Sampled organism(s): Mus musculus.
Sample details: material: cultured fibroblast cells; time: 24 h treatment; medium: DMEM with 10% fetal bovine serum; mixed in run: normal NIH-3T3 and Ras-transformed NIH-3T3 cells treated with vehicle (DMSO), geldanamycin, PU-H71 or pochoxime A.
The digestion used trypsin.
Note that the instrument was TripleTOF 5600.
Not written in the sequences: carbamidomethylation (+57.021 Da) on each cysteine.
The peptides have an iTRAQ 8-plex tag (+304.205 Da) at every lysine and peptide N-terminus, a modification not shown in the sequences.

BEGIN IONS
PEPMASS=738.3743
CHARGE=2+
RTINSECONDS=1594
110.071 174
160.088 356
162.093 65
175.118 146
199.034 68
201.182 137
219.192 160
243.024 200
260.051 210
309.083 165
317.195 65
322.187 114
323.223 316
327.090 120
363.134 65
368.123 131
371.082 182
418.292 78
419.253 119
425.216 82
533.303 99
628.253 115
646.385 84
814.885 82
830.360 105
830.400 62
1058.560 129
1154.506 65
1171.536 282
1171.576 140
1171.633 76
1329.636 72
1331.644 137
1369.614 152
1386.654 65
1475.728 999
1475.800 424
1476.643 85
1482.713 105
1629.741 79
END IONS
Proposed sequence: NNIFEESYR
Confidence: 90%
Alternatives: none found
Mods: only the fixed ones
Calculated mass: 1474.7359 Da
Intensity explained: 10%
Protein's organism: Mus musculus
What each peak is:
  175.12 y1
  419.25 b1
  425.22 y3
  533.30 b2
  646.39 b3
  830.36 y6